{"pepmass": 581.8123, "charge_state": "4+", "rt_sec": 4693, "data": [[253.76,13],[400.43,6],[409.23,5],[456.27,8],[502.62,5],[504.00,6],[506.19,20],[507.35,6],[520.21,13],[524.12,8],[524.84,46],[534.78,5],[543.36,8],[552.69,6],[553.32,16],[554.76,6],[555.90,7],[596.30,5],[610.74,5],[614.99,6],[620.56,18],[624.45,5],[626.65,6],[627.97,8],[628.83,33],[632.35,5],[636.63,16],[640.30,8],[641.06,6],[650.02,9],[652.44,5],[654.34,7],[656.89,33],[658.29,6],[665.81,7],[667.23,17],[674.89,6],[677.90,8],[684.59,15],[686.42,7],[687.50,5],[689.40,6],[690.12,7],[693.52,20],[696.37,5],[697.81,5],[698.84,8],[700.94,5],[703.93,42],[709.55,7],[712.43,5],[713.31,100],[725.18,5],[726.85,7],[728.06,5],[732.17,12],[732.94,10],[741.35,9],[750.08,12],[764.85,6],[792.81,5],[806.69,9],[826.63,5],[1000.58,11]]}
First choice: DDVRKVLIEEGLSESTARHVA (0.99)
PTMs: none
Elemental formula: C98H166N30O35
Intensity explained: 35%
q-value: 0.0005
Peak labels: 713.31 b6 | 628.83 y12++ | 693.52 y13++ | 667.23 b18+++ | 553.32 y5 | 684.59 b12++ or y13-H2O++ | 750.08 y14++ | 806.69 y15++ | 741.35 y7 | 627.97 b11++ | 654.34 y6 | 596.30 b5-H2O | 696.37 b6-NH3

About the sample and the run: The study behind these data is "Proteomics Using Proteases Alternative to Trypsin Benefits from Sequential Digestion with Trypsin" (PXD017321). Origin (species): Schizosaccharomyces pombe OY26. Recorded for this sample: strain: oy26; material: whole cell lysate; extract: in-gel digest with AspN. Digestion: Asp-N. How were the spectra acquired? On LTQ Orbitrap Elite, using CID. Fragments were measured at unit resolution, so match them within 0.5 m/z.